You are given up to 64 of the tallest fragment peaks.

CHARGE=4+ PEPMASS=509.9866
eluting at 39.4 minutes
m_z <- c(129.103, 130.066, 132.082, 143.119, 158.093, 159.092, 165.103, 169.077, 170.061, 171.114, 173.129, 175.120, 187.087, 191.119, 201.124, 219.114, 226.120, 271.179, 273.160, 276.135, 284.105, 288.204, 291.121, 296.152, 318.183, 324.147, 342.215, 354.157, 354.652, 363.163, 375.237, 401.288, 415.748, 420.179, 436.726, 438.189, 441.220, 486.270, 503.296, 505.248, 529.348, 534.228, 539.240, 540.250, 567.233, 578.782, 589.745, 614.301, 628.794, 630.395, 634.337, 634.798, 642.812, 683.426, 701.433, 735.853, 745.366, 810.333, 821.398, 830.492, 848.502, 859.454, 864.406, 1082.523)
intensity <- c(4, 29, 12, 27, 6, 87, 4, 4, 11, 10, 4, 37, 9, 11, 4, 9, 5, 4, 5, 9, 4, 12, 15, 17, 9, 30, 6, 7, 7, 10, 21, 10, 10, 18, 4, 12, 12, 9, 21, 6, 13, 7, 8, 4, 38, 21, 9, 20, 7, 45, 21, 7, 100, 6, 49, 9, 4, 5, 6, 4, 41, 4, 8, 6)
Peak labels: no assignments
First choice: not identified

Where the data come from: The analysed material came from Homo sapiens. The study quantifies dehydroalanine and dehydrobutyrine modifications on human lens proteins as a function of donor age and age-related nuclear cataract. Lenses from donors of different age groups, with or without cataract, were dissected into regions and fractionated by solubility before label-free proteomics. Sample conditions: material: lens fiber cells; extract: urea-insoluble fraction. The digestion used trypsin. Fragmentation: HCD; instrument: Q Exactive.